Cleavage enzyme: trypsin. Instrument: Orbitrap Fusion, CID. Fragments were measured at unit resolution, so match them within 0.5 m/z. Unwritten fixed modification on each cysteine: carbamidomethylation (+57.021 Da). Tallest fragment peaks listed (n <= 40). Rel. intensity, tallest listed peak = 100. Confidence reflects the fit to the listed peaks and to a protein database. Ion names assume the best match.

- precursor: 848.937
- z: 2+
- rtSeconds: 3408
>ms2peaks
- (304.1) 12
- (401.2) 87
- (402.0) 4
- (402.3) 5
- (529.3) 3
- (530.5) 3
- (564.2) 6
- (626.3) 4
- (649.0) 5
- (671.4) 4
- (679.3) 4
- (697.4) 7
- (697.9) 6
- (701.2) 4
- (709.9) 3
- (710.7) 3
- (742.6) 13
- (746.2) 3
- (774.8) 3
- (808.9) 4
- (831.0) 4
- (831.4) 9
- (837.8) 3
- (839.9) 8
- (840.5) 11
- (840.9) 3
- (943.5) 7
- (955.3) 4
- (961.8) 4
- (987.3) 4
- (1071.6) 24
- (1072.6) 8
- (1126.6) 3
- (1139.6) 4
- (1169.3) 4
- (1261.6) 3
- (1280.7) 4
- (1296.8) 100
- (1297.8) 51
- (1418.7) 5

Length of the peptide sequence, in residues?
It has 17 residues.

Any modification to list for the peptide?
No, there is none to report.

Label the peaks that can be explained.
304.1,y3
401.2,y4
529.3,y5
626.3,y6
671.4,b7
697.4,b14++
742.6,y15++ or b8
839.9,precursor-H2O++
943.5,b10
955.3,y9
1071.6,b11
1072.6,b11 isotope
1139.6,y11
1296.8,b13
1297.8,b13 isotope

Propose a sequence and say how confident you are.
RGGSSLLASNQPKPPGM - firm

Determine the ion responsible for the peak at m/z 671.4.
The signal at m/z 671.4 corresponds to b7, namely the first 7 residues (RGGSSLL), charge 1+.